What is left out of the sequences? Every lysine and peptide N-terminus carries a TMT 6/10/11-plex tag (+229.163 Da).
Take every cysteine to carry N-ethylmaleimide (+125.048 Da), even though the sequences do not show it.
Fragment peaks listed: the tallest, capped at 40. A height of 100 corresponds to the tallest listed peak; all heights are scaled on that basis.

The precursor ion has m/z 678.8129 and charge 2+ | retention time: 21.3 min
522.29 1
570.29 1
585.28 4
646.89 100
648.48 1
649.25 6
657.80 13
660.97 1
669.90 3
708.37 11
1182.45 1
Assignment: YEADM(ox)CVR
P(correct): 90%
Also possible: n/a
Mods: oxidation on M5 | Chemical formula: C54[13C]4H90N13[15N]O19S2 | Precursor error: +4.4 ppm | Backbone bonds with an ion: 3 of 7 | Source protein: 1-acyl-sn-glycerol-3-phosphate acyltransferase gamma (Agpat3, Q9D517) | Residues: 249-256 | Taxon: Mus musculus | Precursor neutral mass: 1355.611 Da | Residues whose order the peaks leave open: Y1-E2, A3-D4, M5-V7
Explained peaks:
522.29 1 b2
570.29 1 ?
585.28 4 ?
646.89 100 ?
648.48 1 ?
649.25 6 y4
657.80 13 ?
660.97 1 ?
669.90 3 precursor-18^2
708.37 11 b4
1182.45 1 b7

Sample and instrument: In terms of species, the sample is from Mus musculus. For digestion, trypsin was used. Data were collected with CID fragmentation on LTQ Orbitrap Velos. The fragment scans are low resolution (about ±0.5 m/z).